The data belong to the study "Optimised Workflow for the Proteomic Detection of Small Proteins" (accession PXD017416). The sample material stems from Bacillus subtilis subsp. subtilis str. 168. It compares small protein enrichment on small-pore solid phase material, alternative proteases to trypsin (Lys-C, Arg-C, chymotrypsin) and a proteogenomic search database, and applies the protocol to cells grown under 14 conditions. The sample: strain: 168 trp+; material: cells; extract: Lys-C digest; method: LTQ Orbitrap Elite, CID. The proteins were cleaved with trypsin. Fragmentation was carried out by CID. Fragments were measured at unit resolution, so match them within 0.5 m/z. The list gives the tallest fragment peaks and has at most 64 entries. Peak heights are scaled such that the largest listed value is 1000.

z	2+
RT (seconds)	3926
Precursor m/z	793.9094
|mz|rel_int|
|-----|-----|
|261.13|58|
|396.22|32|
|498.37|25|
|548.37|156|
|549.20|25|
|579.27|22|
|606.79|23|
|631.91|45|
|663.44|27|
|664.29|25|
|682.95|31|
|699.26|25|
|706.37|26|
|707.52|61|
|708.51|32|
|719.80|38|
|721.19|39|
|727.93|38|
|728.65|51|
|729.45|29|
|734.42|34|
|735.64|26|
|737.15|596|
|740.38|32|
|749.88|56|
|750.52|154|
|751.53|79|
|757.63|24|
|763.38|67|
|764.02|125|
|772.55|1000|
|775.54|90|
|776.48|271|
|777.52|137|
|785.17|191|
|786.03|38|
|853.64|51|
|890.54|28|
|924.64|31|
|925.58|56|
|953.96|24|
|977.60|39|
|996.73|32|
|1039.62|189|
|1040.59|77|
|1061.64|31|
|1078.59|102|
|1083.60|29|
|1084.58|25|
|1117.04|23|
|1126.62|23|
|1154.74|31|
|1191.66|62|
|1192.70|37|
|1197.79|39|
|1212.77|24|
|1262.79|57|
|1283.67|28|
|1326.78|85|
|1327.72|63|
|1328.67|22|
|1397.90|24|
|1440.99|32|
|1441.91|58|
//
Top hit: [Carbamyl]-APIALTSRADSAENK - high
Mods: carbamylation on the N-terminus
Molecular formula: C65H111N21O25
Calculated monoisotopic mass: 1585.8060 Da
Precursor error: -1.1 ppm
Matched intensity: 41%
Bonds covered: 12 of 14
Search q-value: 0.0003
Protein match: Probable phosphate butyryltransferase (yqiS, P54530)
Position in protein: 269-283
Observed mass: 1585.804 Da
Ions assigned: 737.15 y14^2+; 785.17 precursor-H2O^2+; 1039.62 b10; 548.37 y5; 1078.59 y10; 1326.78 b13; 1040.59 b10 M+1; 1327.72 b13 M+1; 1191.66 y11; 261.13 y2; 1262.79 y12; 853.64 b8; 631.91 y12^2+; 977.60 y9; 1197.79 b12; 1192.70 y11 M+1; 734.42 y7; 396.22 b4; 1061.64 y10-NH3; 924.64 b9; 890.54 y8; 663.44 y6; 549.20 y5 M+1; 1126.62 b11